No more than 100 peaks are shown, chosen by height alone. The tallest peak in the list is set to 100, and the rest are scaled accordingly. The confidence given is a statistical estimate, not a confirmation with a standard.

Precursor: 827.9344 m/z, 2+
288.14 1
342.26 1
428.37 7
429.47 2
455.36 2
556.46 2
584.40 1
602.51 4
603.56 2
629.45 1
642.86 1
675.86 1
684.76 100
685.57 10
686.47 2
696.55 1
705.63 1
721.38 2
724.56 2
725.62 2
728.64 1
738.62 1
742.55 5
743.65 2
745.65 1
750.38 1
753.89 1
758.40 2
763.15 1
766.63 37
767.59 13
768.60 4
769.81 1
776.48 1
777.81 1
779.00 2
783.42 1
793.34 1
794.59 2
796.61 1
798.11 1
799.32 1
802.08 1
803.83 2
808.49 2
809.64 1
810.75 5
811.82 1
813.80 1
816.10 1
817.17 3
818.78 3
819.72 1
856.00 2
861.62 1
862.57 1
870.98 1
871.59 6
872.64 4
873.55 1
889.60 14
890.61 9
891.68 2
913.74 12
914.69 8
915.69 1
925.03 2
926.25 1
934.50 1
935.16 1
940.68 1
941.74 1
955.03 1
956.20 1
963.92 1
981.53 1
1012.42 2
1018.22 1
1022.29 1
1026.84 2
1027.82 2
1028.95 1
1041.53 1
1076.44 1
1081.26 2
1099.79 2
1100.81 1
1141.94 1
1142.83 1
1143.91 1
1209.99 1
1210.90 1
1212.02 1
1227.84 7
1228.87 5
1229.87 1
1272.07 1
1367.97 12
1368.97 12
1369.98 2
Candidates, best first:
1. TWPEDLFPLQPVGR	99%
Chemical formula: C78H115N19O21
Calculated mass: 1653.8515 Da
Error: +1.7 ppm
Bond coverage: 5 of 13
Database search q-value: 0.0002
Residues the ladder does not order: T1-W2, P3-D5, P8-Q10, P11-R14
Fragment annotation: [(428.37, "y4+"), (429.47, "y4+ M+1"), (684.76, "y12++"), (724.56, "b6-H2O+"), (742.55, "b6+"), (743.65, "b6+ M+1"), (766.63, "y7+"), (767.59, "y7+ M+1"), (871.59, "b7-H2O+"), (872.64, "b7-H2O+ M+1"), (889.60, "b7+"), (890.61, "b7+ M+1"), (913.74, "y8+"), (914.69, "y8+ M+1"), (1026.84, "y9+"), (1027.82, "y9+ M+1"), (1227.84, "b10+"), (1228.87, "b10+ M+1"), (1367.97, "y12+"), (1368.97, "y12+ M+1")]

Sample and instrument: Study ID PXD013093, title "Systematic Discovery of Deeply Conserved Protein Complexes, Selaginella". Organism: Selaginella moellendorffii. Experimental condition: run type: fraction series; material: green tissue; extract: native protein extract, size exclusion chromatography; fraction: SEC fraction 12. The protease here was trypsin. Mass spectrometer used: Orbitrap Fusion Lumos. Low-resolution MS/MS; allow 0.5 m/z on fragment masses.